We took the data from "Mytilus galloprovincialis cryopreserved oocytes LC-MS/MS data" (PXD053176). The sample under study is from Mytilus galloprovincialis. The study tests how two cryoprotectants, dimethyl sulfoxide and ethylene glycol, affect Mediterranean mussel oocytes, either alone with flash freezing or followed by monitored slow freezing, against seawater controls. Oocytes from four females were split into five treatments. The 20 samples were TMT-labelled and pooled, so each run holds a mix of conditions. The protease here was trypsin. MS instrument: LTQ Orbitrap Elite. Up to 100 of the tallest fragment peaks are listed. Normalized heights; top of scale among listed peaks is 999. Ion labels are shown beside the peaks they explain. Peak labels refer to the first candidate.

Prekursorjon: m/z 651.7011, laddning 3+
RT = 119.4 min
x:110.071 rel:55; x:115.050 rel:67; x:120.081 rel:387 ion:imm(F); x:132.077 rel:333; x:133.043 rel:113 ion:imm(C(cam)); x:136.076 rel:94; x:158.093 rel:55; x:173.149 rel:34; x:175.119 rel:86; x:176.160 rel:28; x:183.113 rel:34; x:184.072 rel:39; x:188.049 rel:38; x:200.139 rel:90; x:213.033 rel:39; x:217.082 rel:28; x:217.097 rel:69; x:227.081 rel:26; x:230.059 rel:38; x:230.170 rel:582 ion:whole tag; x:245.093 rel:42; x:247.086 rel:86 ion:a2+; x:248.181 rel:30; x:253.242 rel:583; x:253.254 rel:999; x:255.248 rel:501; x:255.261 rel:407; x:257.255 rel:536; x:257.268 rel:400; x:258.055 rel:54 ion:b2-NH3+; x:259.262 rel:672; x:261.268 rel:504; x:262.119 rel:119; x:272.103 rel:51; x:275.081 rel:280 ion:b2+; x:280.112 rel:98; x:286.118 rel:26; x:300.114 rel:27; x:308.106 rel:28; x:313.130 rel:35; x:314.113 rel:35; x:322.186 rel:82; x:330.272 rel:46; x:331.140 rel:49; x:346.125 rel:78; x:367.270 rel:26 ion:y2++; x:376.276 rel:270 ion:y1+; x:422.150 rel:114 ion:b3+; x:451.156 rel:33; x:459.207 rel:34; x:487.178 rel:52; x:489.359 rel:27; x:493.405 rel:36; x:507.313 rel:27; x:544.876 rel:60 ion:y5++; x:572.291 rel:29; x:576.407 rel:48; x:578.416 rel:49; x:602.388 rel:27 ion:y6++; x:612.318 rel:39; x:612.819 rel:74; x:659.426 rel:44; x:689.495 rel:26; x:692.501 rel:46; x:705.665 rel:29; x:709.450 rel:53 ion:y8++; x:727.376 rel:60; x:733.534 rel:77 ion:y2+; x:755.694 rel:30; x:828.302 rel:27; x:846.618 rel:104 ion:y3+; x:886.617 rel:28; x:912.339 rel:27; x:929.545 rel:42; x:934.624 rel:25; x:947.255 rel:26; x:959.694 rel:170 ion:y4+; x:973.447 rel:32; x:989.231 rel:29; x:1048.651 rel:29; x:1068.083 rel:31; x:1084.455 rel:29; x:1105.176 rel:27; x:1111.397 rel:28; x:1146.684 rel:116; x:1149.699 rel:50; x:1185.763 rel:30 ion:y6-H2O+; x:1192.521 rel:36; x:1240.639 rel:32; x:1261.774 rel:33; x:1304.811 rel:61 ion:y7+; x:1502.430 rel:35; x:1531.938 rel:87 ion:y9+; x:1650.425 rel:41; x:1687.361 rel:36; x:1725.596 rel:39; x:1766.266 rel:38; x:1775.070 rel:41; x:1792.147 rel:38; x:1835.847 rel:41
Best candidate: NC(cam)FNITDEIIK(tmt)K(tmt)
Certainty: 0.99
Alternatives: none close
Modifications: carbamidomethylation on C2, a TMT 6/10/11-plex tag on K11 and a TMT 6/10/11-plex tag on K12
Error: +0.4 ppm
Intensity explained: 24%
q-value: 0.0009
Neutral mass: 1952.081 Da
Order not fixed by the main ion series: N1-C2